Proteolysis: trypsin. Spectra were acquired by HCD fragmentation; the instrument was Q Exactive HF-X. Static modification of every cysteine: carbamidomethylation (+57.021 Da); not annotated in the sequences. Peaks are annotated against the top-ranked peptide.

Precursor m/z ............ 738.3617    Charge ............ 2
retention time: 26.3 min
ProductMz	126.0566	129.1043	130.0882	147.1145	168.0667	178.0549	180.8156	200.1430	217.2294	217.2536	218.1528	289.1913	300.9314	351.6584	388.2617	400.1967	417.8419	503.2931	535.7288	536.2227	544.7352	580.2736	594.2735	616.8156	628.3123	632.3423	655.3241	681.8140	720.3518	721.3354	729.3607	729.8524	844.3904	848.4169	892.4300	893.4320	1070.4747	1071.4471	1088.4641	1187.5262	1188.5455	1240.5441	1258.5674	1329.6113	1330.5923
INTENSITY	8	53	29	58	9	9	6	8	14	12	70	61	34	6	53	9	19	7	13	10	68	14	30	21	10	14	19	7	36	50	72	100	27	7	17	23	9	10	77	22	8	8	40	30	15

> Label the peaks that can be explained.
147.1145 y1 +K, 218.1528 y2 +A, 289.1913 y3 +A, 388.2617 y4 +V, 503.2931 y5 +D, 848.4169 y8 +TDE, 616.8156 y11++ +REV, 400.1967 b3 +QDR, 628.3123 b5 +EV, 729.3607 b6 +T, 844.3904 b7 +D, 1088.4641 b9 +ED, 544.7352 b9++, 1187.5262 b10 +V, 594.2735 b10++, 1258.5674 b11 +A, 1329.6113 b12 +A, 129.1043 y1-H2O, 130.0882 y1-NH3, 200.1430 y2-H2O, 1071.4471 b9-NH3, 535.7288 b9-H2O++, 536.2227 b9-NH3++, 729.8524 p-NH3++

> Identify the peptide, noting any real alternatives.
QDREVTDEDVAAK
Reliability: confident, 99%

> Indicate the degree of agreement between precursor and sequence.
The mass error is +12.8 ppm, as the calculated m/z is 738.3523.

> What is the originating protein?
Trigger factor (tig, A0AAW9JRS1, Carnobacterium maltaromaticum), residues 129 to 141.

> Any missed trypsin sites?
1 in total, after R3.